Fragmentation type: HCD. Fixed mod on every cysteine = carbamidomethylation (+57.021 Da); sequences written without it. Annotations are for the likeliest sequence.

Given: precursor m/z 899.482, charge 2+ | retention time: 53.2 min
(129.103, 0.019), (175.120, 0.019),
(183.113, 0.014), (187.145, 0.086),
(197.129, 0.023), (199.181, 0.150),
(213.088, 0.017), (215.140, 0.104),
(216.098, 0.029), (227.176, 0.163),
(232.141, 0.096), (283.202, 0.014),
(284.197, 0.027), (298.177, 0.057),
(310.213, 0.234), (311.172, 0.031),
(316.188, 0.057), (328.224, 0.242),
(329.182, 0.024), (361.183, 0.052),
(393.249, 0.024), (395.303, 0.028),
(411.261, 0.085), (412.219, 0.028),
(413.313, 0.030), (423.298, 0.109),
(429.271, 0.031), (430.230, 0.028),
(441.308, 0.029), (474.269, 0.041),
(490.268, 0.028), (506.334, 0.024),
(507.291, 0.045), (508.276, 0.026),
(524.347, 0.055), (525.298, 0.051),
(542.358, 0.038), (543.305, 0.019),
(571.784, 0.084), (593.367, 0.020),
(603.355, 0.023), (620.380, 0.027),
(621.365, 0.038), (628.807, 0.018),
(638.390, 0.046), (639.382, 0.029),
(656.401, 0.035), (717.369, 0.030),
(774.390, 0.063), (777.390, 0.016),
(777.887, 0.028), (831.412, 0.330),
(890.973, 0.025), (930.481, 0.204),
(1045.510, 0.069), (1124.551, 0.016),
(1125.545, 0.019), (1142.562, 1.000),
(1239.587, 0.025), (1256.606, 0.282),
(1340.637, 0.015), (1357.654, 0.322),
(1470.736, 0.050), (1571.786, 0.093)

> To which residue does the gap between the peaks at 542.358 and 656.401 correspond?
They sit 114.043 apart, and that matches asparagine (N) (residue mass 114.043).

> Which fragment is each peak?
175.120 is y1 +R, 232.141 is y2 +G, 361.183 is y3 +E, 474.269 is y4 +L, 717.369 is y6 +GW, 774.390 is y7 +G, 831.412 is y8 +G, 930.481 is y9 +V, 1045.510 is y10 +D, 1142.562 is y11 +P, 571.784 is y11++, 1256.606 is y12 +N, 628.807 is y12++, 1357.654 is y13 +T, 1470.736 is y14 +I, 1571.786 is y15 +T, 227.176 is b2 +II, 328.224 is b3 +T, 441.308 is b4 +I, 542.358 is b5 +T, 656.401 is b6 +N, 1124.551 is y11-H2O, 1125.545 is y11-NH3, 1239.587 is y12-NH3, 1340.637 is y13-NH3, 777.390 is y15-H2O++, 777.887 is y15-NH3++, 310.213 is b3-H2O, 423.298 is b4-H2O, 524.347 is b5-H2O, 638.390 is b6-H2O, 199.181 is a2, 413.313 is a4, 890.973 is precursor-NH3++, 187.145 is IT-CO internal, 197.129 is IT-H2O internal, 213.088 is PD internal, 215.140 is IT internal, 216.098 is TN internal, 298.177 is TIT-H2O internal, 311.172 is ITN-H2O internal, 316.188 is TIT internal, 329.182 is ITN internal, 429.271 is ITIT internal, 430.230 is TITN internal

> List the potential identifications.
#1 IITITNPDVGGGWLEGR - 99%

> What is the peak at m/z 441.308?
m/z 441.308 is b4: the first 4 residues (IITI), charge 1+.

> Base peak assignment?
The ion y11 gives the peak at m/z 1142.562; it corresponds to the last 11 residues (PDVGGGWLEGR), charge 1+.